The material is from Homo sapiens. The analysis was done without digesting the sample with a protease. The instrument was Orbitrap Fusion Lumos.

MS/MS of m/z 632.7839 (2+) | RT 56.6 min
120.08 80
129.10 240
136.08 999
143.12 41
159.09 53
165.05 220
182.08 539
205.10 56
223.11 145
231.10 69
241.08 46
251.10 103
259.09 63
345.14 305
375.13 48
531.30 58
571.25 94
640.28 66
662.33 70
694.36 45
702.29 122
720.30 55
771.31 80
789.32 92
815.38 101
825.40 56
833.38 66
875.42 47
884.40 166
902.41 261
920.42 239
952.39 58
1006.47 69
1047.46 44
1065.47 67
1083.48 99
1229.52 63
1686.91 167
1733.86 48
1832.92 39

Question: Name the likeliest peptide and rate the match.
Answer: EEMKAMLSYY (confident, 99%)

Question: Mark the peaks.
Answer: y1 = 182.08; y2 = 345.14; y7 = 875.42; y8 = 1006.47; b2 = 259.09; b6 = 720.30; b7 = 833.38; b8 = 920.42; b9 = 1083.48; b2-H2O = 241.08; b5-H2O = 571.25; b6-H2O = 702.29; b7-H2O = 815.38; b8-H2O = 902.41; b9-H2O = 1065.47; a2 = 231.10; internal SY-CO = 223.11; internal SY = 251.10; Y immonium = 136.08

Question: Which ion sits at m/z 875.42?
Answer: m/z 875.42 is due to y7, that is, the last 7 residues (KAMLSYY), charge 1+.

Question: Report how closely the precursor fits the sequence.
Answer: +1.3 ppm, based on a calculated m/z of 632.7830.

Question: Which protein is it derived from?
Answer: Dual specificity mitogen-activated protein kinase kinase 5 (MAP2K5, Q13163), residues 76 to 85.